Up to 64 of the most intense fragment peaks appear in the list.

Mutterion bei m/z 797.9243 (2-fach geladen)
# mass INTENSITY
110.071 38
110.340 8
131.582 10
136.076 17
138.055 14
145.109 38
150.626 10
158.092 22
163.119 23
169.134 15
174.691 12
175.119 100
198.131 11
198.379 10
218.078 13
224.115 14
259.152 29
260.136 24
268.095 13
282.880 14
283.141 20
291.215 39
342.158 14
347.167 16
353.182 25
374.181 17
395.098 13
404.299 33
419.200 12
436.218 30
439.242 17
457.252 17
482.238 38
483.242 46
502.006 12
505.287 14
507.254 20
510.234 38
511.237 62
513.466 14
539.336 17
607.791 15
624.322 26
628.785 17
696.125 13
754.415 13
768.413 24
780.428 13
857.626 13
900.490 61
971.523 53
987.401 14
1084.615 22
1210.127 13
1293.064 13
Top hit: [iTRAQ4plex]-DNHLAPGQQTTLR
Confidence: 0.99
Modified residues: an iTRAQ 4-plex tag on the N-terminus
Protein: Complement C3 (C3, P01027)
Protein positions: 571-583
Neutral mass: 1593.834 Da
Interpreted peaks: [(175.12, "y1"), (900.49, "y8"), (971.52, "y9"), (1084.62, "y10"), (260.14, "b1"), (374.18, "b2"), (511.24, "b3"), (624.32, "b4"), (158.09, "y1-NH3"), (483.24, "a3"), (283.14, "int. PGQ"), (110.07, "imm H"), (145.11, "intact tag")]

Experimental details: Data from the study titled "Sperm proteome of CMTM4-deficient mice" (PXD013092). organism=Mus musculus. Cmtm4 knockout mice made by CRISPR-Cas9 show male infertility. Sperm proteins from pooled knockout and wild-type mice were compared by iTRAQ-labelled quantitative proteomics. Experimental condition: material: sperm; itraq mix: Cmtm4 knockout and wild type. The enzyme used for digestion was trypsin. Run on Q Exactive.